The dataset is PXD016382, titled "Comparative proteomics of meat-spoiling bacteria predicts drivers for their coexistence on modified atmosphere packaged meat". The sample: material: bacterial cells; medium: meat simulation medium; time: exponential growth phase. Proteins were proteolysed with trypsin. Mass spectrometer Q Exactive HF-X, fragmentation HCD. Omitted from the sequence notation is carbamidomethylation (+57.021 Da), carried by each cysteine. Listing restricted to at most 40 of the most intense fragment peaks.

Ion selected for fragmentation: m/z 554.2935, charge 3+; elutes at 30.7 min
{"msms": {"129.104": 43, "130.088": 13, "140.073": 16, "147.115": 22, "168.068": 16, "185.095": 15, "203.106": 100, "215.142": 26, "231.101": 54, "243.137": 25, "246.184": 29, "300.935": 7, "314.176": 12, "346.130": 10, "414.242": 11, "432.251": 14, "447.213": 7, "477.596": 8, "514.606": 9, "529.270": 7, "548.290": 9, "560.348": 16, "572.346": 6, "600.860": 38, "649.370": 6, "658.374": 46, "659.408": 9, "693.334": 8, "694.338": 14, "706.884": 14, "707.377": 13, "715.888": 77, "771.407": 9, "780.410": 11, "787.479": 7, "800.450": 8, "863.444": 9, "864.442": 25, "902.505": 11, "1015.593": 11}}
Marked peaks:
* 147.115 = y1
* 246.184 = y2
* 432.251 = y4
* 560.348 = y5
* 787.479 = y7
* 902.505 = y8
* 1015.593 = y9
* 572.346 = y10(2+)
* 600.860 = y11(2+)
* 658.374 = y12(2+)
* 715.888 = y13(2+)
* 477.596 = y13(3+)
* 780.410 = y14(2+)
* 231.101 = b2
* 346.130 = b3
* 129.104 = y1-H2O
* 130.088 = y1-NH3
* 414.242 = y4-H2O
* 649.370 = y12-H2O(2+)
* 706.884 = y13-H2O(2+)
* 707.377 = y13-NH3(2+)
* 771.407 = y14-H2O(2+)
* 203.106 = a2
* 548.290 = p-H2O(3+)
Possible peptides:
  TEDN(+0.98)GKLDQVKGEVK, probability 99%
Modifications: deamidation on N4
Formula: C69H117N19O28
Monoisotopic mass: 1659.8315 Da
Precursor mass error: +16.3 ppm
Intensity explained: 73%
Bond coverage: 12 of 14
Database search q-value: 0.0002
Protein: CsbD family protein (CKN69_06385, A0A2R8A3H7)
Organism: Carnobacterium divergens
Measured neutral mass: 1659.859 Da
Residues whose order the peaks leave open: Q9-V10, G12-E13